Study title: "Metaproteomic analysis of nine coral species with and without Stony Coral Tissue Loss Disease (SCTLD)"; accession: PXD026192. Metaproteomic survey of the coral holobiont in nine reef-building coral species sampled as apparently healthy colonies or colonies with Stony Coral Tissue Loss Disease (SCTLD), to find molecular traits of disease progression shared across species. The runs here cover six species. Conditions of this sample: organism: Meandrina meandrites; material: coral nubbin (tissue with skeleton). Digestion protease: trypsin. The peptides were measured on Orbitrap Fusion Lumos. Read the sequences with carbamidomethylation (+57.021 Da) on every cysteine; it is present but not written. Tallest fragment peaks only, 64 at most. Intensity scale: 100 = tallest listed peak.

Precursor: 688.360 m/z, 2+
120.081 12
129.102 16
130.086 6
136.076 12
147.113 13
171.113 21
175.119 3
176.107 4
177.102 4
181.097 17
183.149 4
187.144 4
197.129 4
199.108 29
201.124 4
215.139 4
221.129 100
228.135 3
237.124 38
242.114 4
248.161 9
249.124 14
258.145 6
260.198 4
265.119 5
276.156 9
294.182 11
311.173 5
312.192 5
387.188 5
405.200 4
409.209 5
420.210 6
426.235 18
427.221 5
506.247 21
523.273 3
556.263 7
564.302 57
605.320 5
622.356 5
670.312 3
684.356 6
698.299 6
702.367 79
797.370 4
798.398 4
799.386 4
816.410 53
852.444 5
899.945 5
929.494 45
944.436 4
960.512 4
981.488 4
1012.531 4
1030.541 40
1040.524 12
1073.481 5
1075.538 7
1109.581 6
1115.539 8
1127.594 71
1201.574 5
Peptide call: TFPTLNPVTEEK (0.99)
PTMs: none | Chemical formula: C62H98N14O21 | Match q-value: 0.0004
Ions assigned: 120.081 = imm F; 129.102 = y_1-H2O; 130.086 = y_1-NH3; 147.113 = y_1; 171.113 = PT-CO internal; 181.097 = PT-H2O internal; 187.144 = TL-CO internal; 197.129 = PV internal; 199.108 = PT internal; 201.124 = VT internal; 215.139 = TL internal; 221.129 = a_2; 228.135 = LN internal; 249.124 = b_2; 258.145 = y_2-H2O; 276.156 = y_2; 294.182 = PTL-H2O internal; 311.173 = NPV internal; 312.192 = PTL internal; 387.188 = y_3-H2O; 405.200 = y_3; 426.235 = PTLN internal; 427.221 = PVTE internal; 506.247 = y_4; 556.263 = PVTEE internal; 564.302 = y_10²⁺; 605.320 = y_5; 622.356 = PTLNPV internal; 684.356 = y_6-H2O; 702.367 = y_6; 798.398 = y_7-H2O; 799.386 = y_7-NH3; 816.410 = y_7; 929.494 = y_8; 1012.531 = y_9-H2O; 1030.541 = y_9; 1109.581 = y_10-H2O; 1127.594 = y_10